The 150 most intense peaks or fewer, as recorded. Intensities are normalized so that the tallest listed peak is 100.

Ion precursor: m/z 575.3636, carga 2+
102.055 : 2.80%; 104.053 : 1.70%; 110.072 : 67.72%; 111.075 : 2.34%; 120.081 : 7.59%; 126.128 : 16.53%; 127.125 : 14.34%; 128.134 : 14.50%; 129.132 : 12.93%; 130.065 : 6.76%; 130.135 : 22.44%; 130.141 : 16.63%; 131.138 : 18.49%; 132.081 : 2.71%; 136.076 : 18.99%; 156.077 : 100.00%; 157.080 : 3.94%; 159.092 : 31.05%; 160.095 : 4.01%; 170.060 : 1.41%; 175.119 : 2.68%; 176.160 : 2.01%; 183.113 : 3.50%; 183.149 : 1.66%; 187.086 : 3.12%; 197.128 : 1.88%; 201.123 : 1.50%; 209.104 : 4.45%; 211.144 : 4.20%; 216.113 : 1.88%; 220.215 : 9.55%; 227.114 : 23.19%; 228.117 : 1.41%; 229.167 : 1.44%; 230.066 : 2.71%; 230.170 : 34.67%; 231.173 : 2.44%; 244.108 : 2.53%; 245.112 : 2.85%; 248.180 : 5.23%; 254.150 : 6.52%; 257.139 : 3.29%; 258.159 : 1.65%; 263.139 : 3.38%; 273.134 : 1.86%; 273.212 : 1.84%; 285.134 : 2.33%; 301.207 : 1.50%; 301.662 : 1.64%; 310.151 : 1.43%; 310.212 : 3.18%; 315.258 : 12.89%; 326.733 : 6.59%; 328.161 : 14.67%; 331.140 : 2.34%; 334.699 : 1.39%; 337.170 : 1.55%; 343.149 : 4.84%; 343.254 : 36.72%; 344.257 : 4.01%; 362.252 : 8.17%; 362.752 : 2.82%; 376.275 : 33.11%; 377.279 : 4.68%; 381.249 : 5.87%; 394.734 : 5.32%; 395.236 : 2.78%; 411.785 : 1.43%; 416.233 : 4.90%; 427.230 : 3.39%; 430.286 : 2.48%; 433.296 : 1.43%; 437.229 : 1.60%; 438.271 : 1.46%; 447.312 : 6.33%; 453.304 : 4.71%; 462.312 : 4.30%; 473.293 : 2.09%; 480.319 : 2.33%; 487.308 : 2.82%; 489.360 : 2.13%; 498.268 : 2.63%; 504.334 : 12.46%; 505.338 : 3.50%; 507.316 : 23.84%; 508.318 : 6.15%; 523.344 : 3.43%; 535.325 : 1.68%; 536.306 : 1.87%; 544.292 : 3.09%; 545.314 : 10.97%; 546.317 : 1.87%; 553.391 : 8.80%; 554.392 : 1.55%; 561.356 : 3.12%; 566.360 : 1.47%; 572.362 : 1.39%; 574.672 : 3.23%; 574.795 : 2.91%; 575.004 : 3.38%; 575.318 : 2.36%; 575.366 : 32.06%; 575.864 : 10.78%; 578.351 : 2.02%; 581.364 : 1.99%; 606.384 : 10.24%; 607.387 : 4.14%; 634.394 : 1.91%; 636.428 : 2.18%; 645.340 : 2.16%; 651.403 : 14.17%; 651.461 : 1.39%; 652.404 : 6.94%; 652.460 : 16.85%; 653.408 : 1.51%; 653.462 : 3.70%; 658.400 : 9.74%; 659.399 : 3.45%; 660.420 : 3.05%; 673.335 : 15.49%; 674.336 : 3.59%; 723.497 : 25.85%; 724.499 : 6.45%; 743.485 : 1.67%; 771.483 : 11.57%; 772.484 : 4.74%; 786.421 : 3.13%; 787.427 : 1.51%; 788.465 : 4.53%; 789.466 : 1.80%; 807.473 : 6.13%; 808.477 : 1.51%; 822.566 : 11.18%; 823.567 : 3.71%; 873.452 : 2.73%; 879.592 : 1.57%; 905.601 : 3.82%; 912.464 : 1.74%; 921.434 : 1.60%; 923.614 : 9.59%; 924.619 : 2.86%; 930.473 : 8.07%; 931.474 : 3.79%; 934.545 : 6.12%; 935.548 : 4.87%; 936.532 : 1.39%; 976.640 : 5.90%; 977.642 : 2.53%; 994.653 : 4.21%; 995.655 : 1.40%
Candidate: (+229.16)-IPIVAVTAH 0.99
Modifications: a TMT 6/10/11-plex tag on the N-terminus
Chemical formula: C51[13C]4H93N12[15N]O13
Monoisotopic mass: 1148.7120 Da
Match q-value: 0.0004
Species: Oceanidesulfovibrio marinus
Peptide ends: one end was not made by the enzyme
Residues the ladder does not order: P2-I3
Peak labels: y1+ 156.08, y2+ 227.11, y3+ 328.16, y4+ 427.23, y5+ 498.27, y8+ 807.47, b1+ 343.25, b3+ 553.39, b4+ 652.46, b5+ 723.50, b6+ 822.57, b7+ 923.61, b8+ 994.65, y2-H2O+ 209.10, y3-H2O+ 310.15, b7-H2O+ 905.60, b8-H2O+ 976.64, a1+ 315.26, precursor-H2O++ 566.36, precursor++ 575.37, int VT-H2O 183.11, int PI-CO 183.15, int VT 201.12, int PI 211.14, int PIV 310.21, int PIVA 381.25, int PIVAV 480.32, int PIVAVT 581.36, imm. H 110.07, intact tag 230.17, reporter ion 126.13, reporter ion 127.13, reporter ion 128.13, reporter ion 129.13, reporter ion 130.14, reporter ion 130.14, reporter ion 131.14, imm. H isotope 111.08, y1+ isotope 157.08, y2+ isotope 228.12, intact tag isotope 231.17, b1+ isotope 344.26, b3+ isotope 554.39, precursor++ isotope 575.86, b4+ isotope 653.46, b5+ isotope 724.50, y8+ isotope 808.48, b6+ isotope 823.57, b7+ isotope 924.62, b8-H2O+ isotope 977.64, b8+ isotope 995.66

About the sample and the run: The biological material was derived from Oceanidesulfovibrio marinus. Conditions of this sample: run type: fraction series; strain: CS1; material: cells. The protease used was trypsin. Fragment spectra were generated by HCD and measured on Q Exactive Plus.